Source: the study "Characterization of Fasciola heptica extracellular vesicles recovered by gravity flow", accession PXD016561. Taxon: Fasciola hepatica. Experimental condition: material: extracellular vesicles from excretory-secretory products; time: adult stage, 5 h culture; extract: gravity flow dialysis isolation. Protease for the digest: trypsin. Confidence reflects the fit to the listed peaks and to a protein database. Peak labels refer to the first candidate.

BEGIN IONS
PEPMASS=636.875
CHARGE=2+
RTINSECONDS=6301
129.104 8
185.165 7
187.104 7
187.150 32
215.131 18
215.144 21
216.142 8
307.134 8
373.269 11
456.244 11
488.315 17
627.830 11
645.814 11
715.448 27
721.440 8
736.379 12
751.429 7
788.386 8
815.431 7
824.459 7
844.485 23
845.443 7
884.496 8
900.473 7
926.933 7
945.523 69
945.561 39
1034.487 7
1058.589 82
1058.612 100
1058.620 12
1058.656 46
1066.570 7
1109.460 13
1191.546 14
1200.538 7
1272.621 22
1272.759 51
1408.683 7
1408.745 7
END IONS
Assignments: 488.315 y4; 715.448 y6; 844.485 y7; 945.523 y8; 1058.612 y9; 215.144 b2; 900.473 b8; 129.104 y1-H2O; 1272.759 precursor
Ranking:
* TIITENIDLLK (near certain, 99%)
Mods: none; Calculated mass: 1271.7337 Da; Backbone bonds with an ion: 6 of 10; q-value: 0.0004; Species: Fasciola hepatica; Observed mass: 1271.735 Da